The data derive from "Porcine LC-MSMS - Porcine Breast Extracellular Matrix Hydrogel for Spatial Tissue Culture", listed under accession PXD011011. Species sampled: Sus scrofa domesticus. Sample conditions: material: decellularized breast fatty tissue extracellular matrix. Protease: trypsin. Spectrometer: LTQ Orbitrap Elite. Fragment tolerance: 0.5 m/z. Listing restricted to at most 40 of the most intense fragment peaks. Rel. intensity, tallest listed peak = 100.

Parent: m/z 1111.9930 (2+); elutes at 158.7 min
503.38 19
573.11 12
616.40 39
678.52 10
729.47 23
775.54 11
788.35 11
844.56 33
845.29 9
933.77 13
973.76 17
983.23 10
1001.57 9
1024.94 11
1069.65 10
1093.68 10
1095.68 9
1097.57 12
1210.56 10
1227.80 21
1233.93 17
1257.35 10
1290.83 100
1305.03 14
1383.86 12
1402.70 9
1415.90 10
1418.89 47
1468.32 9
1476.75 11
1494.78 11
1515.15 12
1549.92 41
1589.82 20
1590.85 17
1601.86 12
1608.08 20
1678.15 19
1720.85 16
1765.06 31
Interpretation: ETDISQMQGEMEDILQEAR
ID confidence: very high, 99%
PTMs: none
Matched intensity: 68%
Observed mass: 2221.971 Da
Cleavage: one end was not made by the enzyme
Residues the ladder does not order: E1-I4, E10-M11, Q16-R19
Peak labels: {"y11": 1290.83, "y12": 1418.89, "y13": 1549.92, "y5": 616.40, "y7": 844.56, "y15": 1765.06, "y6": 729.47, "b14-H2O": 1589.82, "b14": 1608.08, "y4": 503.38, "y14": 1678.15, "y8": 973.76, "y10": 1233.93, "b15": 1720.85, "b8": 933.77, "b13-H2O": 1476.75, "y13^2+": 775.54, "b13": 1494.78, "b7-NH3": 788.35}